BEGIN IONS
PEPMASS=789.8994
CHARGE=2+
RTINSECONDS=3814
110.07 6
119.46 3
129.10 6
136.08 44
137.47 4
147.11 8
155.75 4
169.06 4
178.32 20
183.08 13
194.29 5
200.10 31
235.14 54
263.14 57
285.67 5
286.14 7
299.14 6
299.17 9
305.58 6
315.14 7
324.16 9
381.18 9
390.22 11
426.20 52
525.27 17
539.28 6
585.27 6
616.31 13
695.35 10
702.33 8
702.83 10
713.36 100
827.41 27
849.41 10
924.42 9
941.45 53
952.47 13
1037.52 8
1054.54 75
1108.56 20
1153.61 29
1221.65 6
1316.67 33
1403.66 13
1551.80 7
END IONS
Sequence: VYYVLNNPPEGWK 0.99
PTMs: none | Formula: C76H107N17O20 | Precursor error: -2.3 ppm | Intensity explained: 74% | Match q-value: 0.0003 | Observed mass: 1577.784 Da | Order not shown by the fragments: V1-Y2, P9-E10, G11-W12
Fragment matches:
mz,ion
129.10,y1-18
136.08,imm(Y)
147.11,y1
235.14,a2
263.14,b2
324.16,internal PPE
381.18,internal PPEG
390.22,y3
426.20,b3
525.27,b4
616.31,y5
695.35,y6-18
713.36,y6
827.41,y7
849.41,b7-17
924.42,y8-17
941.45,y8
1037.52,y9-17
1054.54,y9
1153.61,y10
1316.67,y11

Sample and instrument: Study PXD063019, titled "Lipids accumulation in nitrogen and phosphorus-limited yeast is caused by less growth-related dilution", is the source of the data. The study covers Yarrowia lipolytica and Rhodotorula toruloides. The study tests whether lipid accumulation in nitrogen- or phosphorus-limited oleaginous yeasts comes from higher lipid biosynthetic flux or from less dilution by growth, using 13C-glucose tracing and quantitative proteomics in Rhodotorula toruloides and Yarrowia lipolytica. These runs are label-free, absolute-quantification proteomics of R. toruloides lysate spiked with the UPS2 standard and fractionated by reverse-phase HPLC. Proteolytic enzyme: trypsin. Fragmented using HCD.